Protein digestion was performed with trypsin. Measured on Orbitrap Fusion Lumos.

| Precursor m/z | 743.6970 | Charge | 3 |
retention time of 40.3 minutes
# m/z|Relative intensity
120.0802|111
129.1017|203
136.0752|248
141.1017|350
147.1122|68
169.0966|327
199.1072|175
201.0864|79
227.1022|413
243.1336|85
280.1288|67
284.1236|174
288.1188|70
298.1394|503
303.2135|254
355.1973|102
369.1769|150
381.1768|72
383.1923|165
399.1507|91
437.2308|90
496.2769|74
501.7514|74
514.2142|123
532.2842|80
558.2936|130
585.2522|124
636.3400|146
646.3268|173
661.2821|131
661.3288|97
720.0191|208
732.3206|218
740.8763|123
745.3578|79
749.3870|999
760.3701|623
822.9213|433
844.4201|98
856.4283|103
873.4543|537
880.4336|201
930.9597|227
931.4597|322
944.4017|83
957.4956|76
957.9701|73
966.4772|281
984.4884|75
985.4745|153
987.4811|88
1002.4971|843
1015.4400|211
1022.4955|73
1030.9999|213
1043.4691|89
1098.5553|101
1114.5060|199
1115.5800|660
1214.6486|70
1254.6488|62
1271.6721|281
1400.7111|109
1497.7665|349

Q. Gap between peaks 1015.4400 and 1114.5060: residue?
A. A gap of 99.0660 fits valine (V), residue mass 99.0684.

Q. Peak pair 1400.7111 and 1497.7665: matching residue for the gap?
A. A gap of 97.0554 fits proline (P), residue mass 97.0528.

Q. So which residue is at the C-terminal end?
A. Lysine, K.

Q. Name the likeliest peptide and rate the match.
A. APEATDFPEGVIELNNNDRK
Estimated probability: 99%

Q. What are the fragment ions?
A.
y1: 147.1122
y2: 303.2135
y4: 532.2842
y5: 646.3268
y6: 760.3701
y7: 873.4543
y7++: 437.2308
y8: 1002.4971
y8++: 501.7514
y9: 1115.5800
y9++: 558.2936
y10: 1214.6486
y11: 1271.6721
y11++: 636.3400
y12: 1400.7111
y13: 1497.7665
y13++: 749.3870
y14++: 822.9213
y15++: 880.4336
y16++: 930.9597
y17++: 966.4772
y18++: 1030.9999
y19+++: 720.0191
b2: 169.0966
b3: 298.1394
b4: 369.1769
b6: 585.2522
b7: 732.3206
b10: 1015.4400
b11: 1114.5060
y1-H2O: 129.1017
y7-NH3: 856.4283
y8-H2O: 984.4884
y8-NH3: 985.4745
y9-NH3: 1098.5553
y11-NH3: 1254.6488
y13-NH3++: 740.8763
y17-NH3++: 957.9701
b3-H2O: 280.1288
a2: 141.1017
internal PE-CO: 199.1072
internal EA: 201.0864
internal PE: 227.1022
internal IE: 243.1336
internal PEG: 284.1236
internal ATD: 288.1188
internal PEGV: 383.1923
internal PEGVI: 496.2769
internal PEATD: 514.2142
internal PEATDF: 661.2821
imm F: 120.0802
y16++ 13C: 931.4597